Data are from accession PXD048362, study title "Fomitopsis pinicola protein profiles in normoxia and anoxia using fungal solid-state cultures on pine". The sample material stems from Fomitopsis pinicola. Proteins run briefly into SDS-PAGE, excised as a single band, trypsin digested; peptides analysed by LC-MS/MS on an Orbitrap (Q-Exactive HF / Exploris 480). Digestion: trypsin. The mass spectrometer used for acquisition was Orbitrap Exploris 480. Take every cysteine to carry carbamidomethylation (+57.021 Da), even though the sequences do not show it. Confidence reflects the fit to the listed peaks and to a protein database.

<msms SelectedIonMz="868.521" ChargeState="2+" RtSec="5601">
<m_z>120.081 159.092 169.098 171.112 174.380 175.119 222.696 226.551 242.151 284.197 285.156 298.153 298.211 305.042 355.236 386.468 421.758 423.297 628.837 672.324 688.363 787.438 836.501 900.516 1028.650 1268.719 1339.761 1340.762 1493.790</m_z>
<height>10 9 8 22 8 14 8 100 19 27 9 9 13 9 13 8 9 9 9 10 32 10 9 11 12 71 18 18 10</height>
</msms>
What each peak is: b2 at 171.11, y1 at 175.12, b3 at 284.20, internal-ALI at 298.21, internal-LLVP at 423.30, y6 at 688.36, y7 at 787.44, y8 at 900.52, y12 at 1268.72, y13 at 1339.76, y13+i at 1340.76
Suggested sequence: VALIAPTGLLVPTDLSR
Probability: 0.99
Formula: C79H138N20O23
Explained intensity: 48%
Precursor neutral mass: 1735.027 Da